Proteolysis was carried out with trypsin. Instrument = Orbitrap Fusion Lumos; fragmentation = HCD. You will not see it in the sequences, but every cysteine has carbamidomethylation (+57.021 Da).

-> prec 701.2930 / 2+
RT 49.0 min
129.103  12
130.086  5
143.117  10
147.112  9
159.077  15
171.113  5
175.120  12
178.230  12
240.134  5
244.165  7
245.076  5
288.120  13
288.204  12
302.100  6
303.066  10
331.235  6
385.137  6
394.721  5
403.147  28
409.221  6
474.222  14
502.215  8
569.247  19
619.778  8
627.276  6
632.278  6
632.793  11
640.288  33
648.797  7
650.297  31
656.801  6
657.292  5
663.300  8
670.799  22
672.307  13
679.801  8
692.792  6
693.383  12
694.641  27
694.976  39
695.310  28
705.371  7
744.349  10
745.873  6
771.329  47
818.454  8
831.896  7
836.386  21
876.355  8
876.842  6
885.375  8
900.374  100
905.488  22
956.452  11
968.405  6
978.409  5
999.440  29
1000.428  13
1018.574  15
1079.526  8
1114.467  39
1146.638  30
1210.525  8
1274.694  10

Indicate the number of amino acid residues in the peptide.
12 residues in total.

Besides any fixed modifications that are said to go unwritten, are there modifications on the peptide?
The answer is no.

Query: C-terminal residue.
That is arginine (R).

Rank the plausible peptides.
TGEDVEMACSFR
Match confidence: 0.99

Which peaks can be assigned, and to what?
m/z 900.374: y7
m/z 771.329: y6
m/z 1114.467: y9
m/z 640.288: y5
m/z 999.440: y8
m/z 403.147: b4
m/z 569.247: y4
m/z 159.077: b2
m/z 474.222: a5
m/z 288.120: b3
m/z 175.120: y1
m/z 502.215: b5
m/z 409.221: y3
m/z 302.100: int GED
m/z 385.137: b4-H2O
Further peaks fit a co-eluting peptide: KQQISLATQMVR, 2+, precursor 701.90. Ions: y6 705.371, y7 818.454, y8 905.488, y9 1018.574, y10 1146.638, y11 1274.694